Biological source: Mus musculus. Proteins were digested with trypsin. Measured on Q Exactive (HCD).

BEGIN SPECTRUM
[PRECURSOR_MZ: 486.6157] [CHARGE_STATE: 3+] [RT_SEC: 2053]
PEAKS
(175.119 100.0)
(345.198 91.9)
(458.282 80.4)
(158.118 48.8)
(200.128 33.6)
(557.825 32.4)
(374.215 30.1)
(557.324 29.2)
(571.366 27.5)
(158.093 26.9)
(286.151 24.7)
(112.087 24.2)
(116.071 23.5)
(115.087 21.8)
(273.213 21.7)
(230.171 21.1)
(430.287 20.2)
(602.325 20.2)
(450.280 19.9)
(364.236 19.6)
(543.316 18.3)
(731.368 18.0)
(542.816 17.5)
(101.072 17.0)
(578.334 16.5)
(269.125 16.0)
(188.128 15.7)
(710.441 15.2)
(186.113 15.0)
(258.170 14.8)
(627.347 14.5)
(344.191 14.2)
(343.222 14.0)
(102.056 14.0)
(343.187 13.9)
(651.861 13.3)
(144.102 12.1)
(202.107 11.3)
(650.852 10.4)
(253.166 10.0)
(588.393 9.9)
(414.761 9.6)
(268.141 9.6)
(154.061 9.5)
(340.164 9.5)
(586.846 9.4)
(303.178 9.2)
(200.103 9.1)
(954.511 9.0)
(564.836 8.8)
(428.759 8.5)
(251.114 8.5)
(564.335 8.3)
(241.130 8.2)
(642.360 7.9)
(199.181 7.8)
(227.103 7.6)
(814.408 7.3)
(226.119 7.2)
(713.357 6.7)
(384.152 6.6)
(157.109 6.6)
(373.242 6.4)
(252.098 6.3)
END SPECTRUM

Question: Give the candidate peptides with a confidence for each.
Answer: [TMT6plex]-DLLREDLAQR
Match confidence: 99%

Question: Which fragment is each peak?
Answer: 101.07 imm(Q), 102.06 imm(E), 112.09 imm(R-NH3), 157.11 y(1)-H2O, 158.09 y(1)-NH3, 175.12 y(1), 200.10 AQ internal, 230.17 whole tag, 286.15 y(2)-NH3, 303.18 y(2), 345.20 b(1), 364.24 b(4)^2, 374.22 y(3), 428.76 b(5)^2, 430.29 a(2), 458.28 b(2), 542.82 b(7)^2, 543.32 b(7)^2 isotope, 557.32 y(9)^2, 557.83 y(9)^2 isotope, 571.37 b(3), 578.33 b(8)^2, 602.33 y(5), 642.36 b(9)^2, 710.44 b(4)-NH3, 713.36 y(6)-H2O, 731.37 y(6), 954.51 b(6)-NH3

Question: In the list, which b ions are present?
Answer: b1, b2, b3, b4, b5, b7, b8 and b9.

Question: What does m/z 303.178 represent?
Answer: The signal at m/z 303.178 corresponds to y(2), namely the last 2 residues (QR), charge 1+.

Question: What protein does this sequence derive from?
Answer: Glutathione hydrolase 5 proenzyme (Ggt5, Q9Z2A9), residues 351 to 360.

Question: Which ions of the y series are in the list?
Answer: y1, y2, y3, y5, y6 and y9.